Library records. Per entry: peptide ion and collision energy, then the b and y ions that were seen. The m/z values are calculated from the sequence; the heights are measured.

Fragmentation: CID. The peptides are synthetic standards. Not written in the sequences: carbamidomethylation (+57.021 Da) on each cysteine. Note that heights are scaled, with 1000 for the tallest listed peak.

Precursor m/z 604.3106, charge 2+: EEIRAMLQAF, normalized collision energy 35
(237.123 180) = y(2)
(259.092 20) = b(2)
(365.182 110) = y(3)
(372.177 20) = b(3)
(422.223 30) = b(7) 2+
(475.268 30) = y(8) 2+
(478.266 150) = y(4)
(486.253 280) = b(8) 2+
(521.771 1000) = b(9) 2+
(528.278 60) = b(4)
(539.789 120) = y(9) 2+
(680.344 30) = y(6)
(730.355 180) = b(6)
(836.445 90) = y(7)
(843.439 270) = b(7)
(949.529 40) = y(8)
(971.498 380) = b(8)
(1042.535 100) = b(9)

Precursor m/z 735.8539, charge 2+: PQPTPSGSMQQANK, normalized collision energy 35
(226.119 120) = b(2)
(424.219 50) = b(4)
(460.251 10) = y(4)
(524.248 220) = y(10) 2+
(574.772 20) = y(11) 2+
(588.310 10) = y(5)
(623.298 370) = y(12) 2+
(687.328 30) = y(13) 2+
(719.350 20) = y(6)
(863.404 30) = y(8)
(950.436 20) = y(9)
(1011.456 10) = b(10)
(1047.489 380) = y(10)
(1139.515 10) = b(11)
(1148.536 30) = y(11)
(1210.552 10) = b(12)
(1245.589 1000) = y(12)
(1324.595 10) = b(13)

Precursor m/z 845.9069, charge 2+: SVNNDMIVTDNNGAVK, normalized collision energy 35
(246.181 10) = y(2)
(374.240 20) = y(4)
(409.704 20) = y(8) 2+
(415.194 40) = b(4)
(488.283 30) = y(5)
(515.780 10) = y(10) 2+
(530.221 90) = b(5)
(581.300 20) = y(11) 2+
(602.326 150) = y(6)
(638.814 20) = y(12) 2+
(661.261 90) = b(6)
(695.835 30) = y(13) 2+
(717.353 300) = y(7)
(752.857 230) = y(14) 2+
(774.345 180) = b(7)
(802.391 80) = y(15) 2+
(818.400 950) = y(8)
(873.413 70) = b(8)
(917.469 1000) = y(9)
(974.461 60) = b(9)
(1030.553 310) = y(10)
(1089.488 40) = b(10)
(1161.593 130) = y(11)
(1203.531 20) = b(11)
(1276.620 70) = y(12)
(1317.574 20) = b(12)
(1374.595 20) = b(13)
(1390.663 20) = y(13)
(1445.633 20) = b(14)
(1544.701 120) = b(15)

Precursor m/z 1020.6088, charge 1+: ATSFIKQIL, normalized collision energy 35
(407.193 20) = b(4)
(501.340 90) = y(4)
(520.277 120) = b(5)
(614.424 30) = y(5)
(648.372 70) = b(6)
(761.492 50) = y(6)
(776.430 420) = b(7)
(848.524 30) = y(7)
(889.514 1000) = b(8)

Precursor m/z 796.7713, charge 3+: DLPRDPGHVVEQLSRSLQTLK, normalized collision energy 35
(361.245 54) = y(3)
(444.720 216) = b(8) 2+
(482.272 270) = b(4)
(489.303 27) = y(4)
(494.254 216) = b(9) 2+
(543.788 108) = b(10) 2+
(587.351 108) = y(10) 2+
(597.299 811) = b(5)
(602.387 27) = y(5)
(608.309 108) = b(11) 2+
(651.872 27) = y(11) 2+
(672.339 135) = b(12) 2+
(689.419 81) = y(6)
(701.407 81) = y(12) 2+
(728.881 81) = b(13) 2+
(751.373 135) = b(7)
(772.397 81) = b(14) 2+
(845.520 54) = y(7)
(850.447 108) = b(15) 2+
(888.432 162) = b(8)
(893.963 135) = b(16) 2+
(896.507 1000) = y(16) 2+
(932.552 108) = y(8)
(950.505 297) = b(17) 2+
(954.021 54) = y(17) 2+
(987.501 54) = b(9)
(1014.535 378) = b(18) 2+
(1045.636 54) = y(9)
(1065.059 216) = b(19) 2+
(1080.598 27) = y(19) 2+
(1086.569 54) = b(10)
(1121.601 378) = b(20) 2+
(1173.695 54) = y(10)
(1215.612 54) = b(11)
(1302.738 81) = y(11)
(1401.806 54) = y(12)

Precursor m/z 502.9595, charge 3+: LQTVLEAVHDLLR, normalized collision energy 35
(242.150 120) = b(2)
(327.190 10) = y(5) 2+
(343.198 20) = b(3)
(412.243 20) = y(7) 2+
(476.764 10) = y(8) 2+
(533.306 100) = y(9) 2+
(582.840 60) = y(10) 2+
(633.364 1000) = y(11) 2+
(653.373 20) = y(5)
(697.394 50) = y(12) 2+

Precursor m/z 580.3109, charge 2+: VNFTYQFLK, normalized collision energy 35
(214.119 413) = b(2)
(260.197 79) = y(2)
(268.166 32) = y(4) 2+
(361.187 238) = b(3)
(407.265 143) = y(3)
(462.235 111) = b(4)
(473.755 190) = y(7) 2+
(530.777 206) = y(8) 2+
(535.324 238) = y(4)
(625.298 63) = b(5)
(698.387 524) = y(5)
(753.357 48) = b(6)
(799.435 603) = y(6)
(900.425 63) = b(7)
(946.503 1000) = y(7)
(1013.509 190) = b(8)
(1060.546 79) = y(8)